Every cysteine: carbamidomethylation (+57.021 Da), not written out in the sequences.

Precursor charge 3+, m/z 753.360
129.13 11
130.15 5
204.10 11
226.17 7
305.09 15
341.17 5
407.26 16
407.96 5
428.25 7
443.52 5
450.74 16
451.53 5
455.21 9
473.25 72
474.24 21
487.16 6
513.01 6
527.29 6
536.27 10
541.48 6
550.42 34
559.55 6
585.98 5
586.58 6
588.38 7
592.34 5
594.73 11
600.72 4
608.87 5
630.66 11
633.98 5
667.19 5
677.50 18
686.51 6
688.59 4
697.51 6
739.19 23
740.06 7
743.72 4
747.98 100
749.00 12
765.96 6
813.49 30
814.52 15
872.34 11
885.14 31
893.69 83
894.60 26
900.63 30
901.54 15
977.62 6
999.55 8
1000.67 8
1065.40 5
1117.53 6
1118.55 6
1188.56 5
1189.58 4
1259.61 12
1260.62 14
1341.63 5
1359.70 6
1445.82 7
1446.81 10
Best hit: [+43.0058]-ADEQRDQSSGAAVSPKDPATGK
Confidence in the match: possible
Competing matches: none in contention
Neutral mass: 2257.058 Da
Peak labels:
- b17^2+, 893.69
- y5, 473.25
- b10-H2O^2+, 550.42
- y8, 813.49
- y9, 900.63
- y5 iso1, 474.24
- y9^2+, 450.74
- y8^2+, 407.26
- y9 iso1, 901.54
- y8 iso1, 814.52
- y3, 305.09
- b12, 1259.61
- y1-H2O, 129.13
- b11^2+, 594.73
- y2, 204.10
- b12^2+, 630.66
- y11^2+, 536.27
- y5-H2O, 455.21
- y10, 999.55
- b14, 1445.82
- y6, 588.38
- b10, 1117.53
- b19^2+, 977.62
- b4, 487.16
- b13-NH3, 1341.63
- b11, 1188.56
- b3-H2O, 341.17
- b11 iso1, 1189.58

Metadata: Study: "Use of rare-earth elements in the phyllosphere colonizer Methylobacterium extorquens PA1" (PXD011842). Taxonomy: Methylorubrum extorquens PA1. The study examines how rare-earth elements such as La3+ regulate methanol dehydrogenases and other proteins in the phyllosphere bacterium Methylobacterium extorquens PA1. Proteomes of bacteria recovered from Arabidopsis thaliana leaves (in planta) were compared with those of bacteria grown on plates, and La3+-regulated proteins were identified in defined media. Experimental condition: strain: PA1; material: bacterial cells; setting: in planta (Arabidopsis thaliana phyllosphere). The peptides come from proteins digested with trypsin. Instrument: Orbitrap Fusion, HCD. The fragment scans are low resolution (about ±0.5 m/z).